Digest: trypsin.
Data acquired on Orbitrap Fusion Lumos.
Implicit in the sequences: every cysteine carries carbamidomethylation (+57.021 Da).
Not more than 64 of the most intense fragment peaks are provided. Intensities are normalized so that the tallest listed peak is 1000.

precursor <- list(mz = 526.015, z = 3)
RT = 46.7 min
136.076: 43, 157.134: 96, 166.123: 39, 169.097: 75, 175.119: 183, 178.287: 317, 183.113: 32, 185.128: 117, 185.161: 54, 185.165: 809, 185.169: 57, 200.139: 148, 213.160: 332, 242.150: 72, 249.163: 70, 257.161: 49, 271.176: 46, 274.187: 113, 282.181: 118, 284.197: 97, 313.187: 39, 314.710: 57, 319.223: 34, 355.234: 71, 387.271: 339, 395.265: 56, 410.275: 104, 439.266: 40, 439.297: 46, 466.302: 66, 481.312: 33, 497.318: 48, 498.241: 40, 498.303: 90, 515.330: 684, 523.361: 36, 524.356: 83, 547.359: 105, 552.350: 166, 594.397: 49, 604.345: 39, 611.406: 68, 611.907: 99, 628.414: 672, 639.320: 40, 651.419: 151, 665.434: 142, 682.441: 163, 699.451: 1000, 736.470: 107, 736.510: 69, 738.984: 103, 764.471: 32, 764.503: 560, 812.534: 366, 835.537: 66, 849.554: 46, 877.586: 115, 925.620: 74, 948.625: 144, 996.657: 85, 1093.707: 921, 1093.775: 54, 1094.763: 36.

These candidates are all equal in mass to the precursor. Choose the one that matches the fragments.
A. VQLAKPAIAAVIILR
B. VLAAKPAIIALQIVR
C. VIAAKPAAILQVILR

B fits best.

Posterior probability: 0.99
Fragment matches: 157.134 int. LA-CO; 169.097 int. PA; 175.119 y1; 185.128 int. LA; 185.165 a2; 200.139 int. AK; 213.160 b2; 242.150 int. LQ; 257.161 y2-NH3; 271.176 int. AAK; 274.187 y2; 282.181 b6-NH3++; 284.197 b3; 313.187 int. ALQ; 314.710 y5++; 355.234 b4; 387.271 y3; 395.265 int. PAII; 410.275 int. KPAI; 439.297 b9++; 466.302 b5-NH3; 497.318 y4-H2O; 498.303 y4-NH3; 515.330 y4; 547.359 y10++; 611.406 y11++; 611.907 y11++ M+1; 628.414 y5; 651.419 b7; 682.441 y13++; 699.451 y6; 736.510 a8; 738.984 y14++; 764.503 b8; 812.534 y7; 877.586 b9; 925.620 y8; 948.625 b10; 996.657 y9; 1093.707 y10